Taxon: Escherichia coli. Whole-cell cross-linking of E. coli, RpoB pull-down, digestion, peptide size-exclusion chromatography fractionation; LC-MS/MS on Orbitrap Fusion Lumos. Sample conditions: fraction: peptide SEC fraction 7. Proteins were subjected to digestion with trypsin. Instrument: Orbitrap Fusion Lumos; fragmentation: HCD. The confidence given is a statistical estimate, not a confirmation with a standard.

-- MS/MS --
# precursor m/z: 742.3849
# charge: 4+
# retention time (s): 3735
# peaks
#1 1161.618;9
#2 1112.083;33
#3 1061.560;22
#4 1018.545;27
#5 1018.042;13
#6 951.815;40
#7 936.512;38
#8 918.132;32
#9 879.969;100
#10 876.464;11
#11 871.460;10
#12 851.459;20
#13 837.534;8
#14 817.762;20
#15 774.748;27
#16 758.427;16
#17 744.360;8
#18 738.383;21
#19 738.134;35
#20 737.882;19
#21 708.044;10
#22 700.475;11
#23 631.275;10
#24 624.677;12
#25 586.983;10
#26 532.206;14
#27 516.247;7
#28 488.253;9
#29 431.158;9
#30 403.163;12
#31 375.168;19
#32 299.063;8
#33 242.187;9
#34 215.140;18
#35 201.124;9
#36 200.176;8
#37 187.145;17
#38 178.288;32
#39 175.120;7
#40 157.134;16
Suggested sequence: LTN[Ammonia-loss]GFEVTSYIGGEGHNLQEHSVILIR, probability 0.70; or something unlisted, probability 0.30
Precursor neutral mass: 2965.510 Da
Interpreted peaks: y1 = 175.120 | a2 = 187.145 | internal-VT = 201.124 | b2 = 215.140 | internal-TN[Ammonia-loss]GF = 403.163 | internal-N[Ammonia-loss]GFE = 431.158 | a5 = 488.253 | b5 = 516.247 | y16^3 = 586.983 | y17^3 = 624.677 | y6 = 700.475 | y19^3 = 708.044 | prec-H2O^4 = 737.882 | prec-NH3^4 = 738.134 | prec-NH3^4 isotope = 738.383 | b7 = 744.360 | y13^2 = 758.427 | y21^3 = 774.748 | y22^3 = 817.762 | y7 = 837.534 | y15^2 = 851.459 | y16-NH3^2 = 871.460 | y16^2 = 879.969 | y25^3 = 918.132 | y17^2 = 936.512 | y26^3 = 951.815 | y18^2 = 1018.042 | y18^2 isotope = 1018.545 | y19^2 = 1061.560 | y20^2 = 1112.083 | y21^2 = 1161.618